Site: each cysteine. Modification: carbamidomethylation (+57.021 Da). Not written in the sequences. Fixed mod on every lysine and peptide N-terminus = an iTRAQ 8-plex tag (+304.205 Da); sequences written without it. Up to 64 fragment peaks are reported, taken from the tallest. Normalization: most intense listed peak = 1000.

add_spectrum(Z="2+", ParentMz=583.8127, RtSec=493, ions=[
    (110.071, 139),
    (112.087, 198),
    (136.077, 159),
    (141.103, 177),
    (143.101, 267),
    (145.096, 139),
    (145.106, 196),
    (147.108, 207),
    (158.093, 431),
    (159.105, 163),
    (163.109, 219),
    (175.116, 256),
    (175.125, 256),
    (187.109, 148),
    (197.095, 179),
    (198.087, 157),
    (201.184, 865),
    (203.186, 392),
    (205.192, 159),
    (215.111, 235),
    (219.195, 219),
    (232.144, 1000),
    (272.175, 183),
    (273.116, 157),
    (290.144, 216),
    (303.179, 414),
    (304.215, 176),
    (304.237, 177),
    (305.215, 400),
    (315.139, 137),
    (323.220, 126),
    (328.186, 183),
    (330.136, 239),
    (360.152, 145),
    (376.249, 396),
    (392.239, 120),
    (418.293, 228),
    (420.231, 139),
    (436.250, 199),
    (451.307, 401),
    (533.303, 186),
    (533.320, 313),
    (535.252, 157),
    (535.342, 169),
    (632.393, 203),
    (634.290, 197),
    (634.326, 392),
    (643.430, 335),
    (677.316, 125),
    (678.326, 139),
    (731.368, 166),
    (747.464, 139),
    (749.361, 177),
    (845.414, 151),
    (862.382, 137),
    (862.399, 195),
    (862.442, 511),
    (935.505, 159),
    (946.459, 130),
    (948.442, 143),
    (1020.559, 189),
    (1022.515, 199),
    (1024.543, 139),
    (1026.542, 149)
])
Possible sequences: {"IDVSTDGR": "95%"}
Elemental formula: C41[13C]7H83N14[15N]O18 | Monoisotopic mass: 1165.6246 Da | Mass error: -11.8 ppm | Explained intensity: 28% | Bonds covered: 5 of 7 | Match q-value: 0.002 | Precursor neutral mass: 1165.611 Da
Interpreted peaks:
175.12  y1
232.14  y2
535.25  y5
634.33  y6
418.29  b1
533.32  b2
632.39  b3
935.51  b6
158.09  y1-NH3
215.11  y2-NH3
330.14  y3-NH3
112.09  R-NH3 immonium
305.22  cleaved tag

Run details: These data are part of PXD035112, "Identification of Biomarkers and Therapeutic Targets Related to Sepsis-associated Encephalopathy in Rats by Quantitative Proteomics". Sample origin: Rattus norvegicus. The sample: strain: Sprague-Dawley; material: whole brain tissue; time: 24 h after surgery; mixed groups: cecal ligation and puncture sepsis and sham surgery. The proteins were cleaved with trypsin. Instrument: TripleTOF 5600.